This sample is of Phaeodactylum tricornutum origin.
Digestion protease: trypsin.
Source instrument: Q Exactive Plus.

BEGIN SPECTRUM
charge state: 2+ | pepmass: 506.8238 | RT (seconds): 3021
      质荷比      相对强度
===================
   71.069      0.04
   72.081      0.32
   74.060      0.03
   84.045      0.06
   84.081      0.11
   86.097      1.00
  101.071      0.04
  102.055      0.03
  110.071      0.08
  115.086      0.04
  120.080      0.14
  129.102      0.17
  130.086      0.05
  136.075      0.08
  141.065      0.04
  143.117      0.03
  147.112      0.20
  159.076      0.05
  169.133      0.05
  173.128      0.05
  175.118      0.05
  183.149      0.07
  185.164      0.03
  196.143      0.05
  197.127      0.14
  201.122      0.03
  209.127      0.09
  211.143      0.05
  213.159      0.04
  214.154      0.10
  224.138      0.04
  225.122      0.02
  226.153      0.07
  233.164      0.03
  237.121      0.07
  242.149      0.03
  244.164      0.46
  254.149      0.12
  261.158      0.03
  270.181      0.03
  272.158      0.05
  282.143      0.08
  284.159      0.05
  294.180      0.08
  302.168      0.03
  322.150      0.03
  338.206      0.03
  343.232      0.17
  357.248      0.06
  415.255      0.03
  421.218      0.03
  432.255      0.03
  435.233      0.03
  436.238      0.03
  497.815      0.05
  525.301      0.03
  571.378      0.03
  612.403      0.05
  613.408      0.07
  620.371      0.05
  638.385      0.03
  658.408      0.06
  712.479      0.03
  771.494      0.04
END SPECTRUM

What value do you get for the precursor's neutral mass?
By the relation M = (m/z − 1.00728) × 2, M is 1011.633 Da.

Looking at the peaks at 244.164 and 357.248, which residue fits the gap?
The observed gap, 113.084, agrees with the residue mass of leucine or isoleucine (L/I), 113.084.

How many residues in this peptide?
It contains 9 residues.

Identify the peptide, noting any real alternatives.
#1 QLLSTILPK 0.99

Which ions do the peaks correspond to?
74.060: immonium T | 84.045: immonium Q-NH3 | 84.081: immonium K-NH3 | 86.097: immonium L/I | 101.071: a1 | 129.102: y1-H2O | 130.086: y1-NH3 | 147.112: y1 | 173.128: int(LS-CO) | 183.149: int(LP-CO) | 201.122: int(LS) | 211.143: int(LP) | 214.154: a2 | 224.138: b2-H2O | 225.122: b2-NH3 | 226.153: y2-H2O | 242.149: b2 | 244.164: y2 | 284.159: int(LST-H2O) | 302.168: int(LST) | 338.206: b3-NH3 | 357.248: y3 | 415.255: int(LLST) | 497.815: precursor-H2O++ | 525.301: b5-H2O | 571.378: y5 | 638.385: b6-H2O | 658.408: y6 | 771.494: y7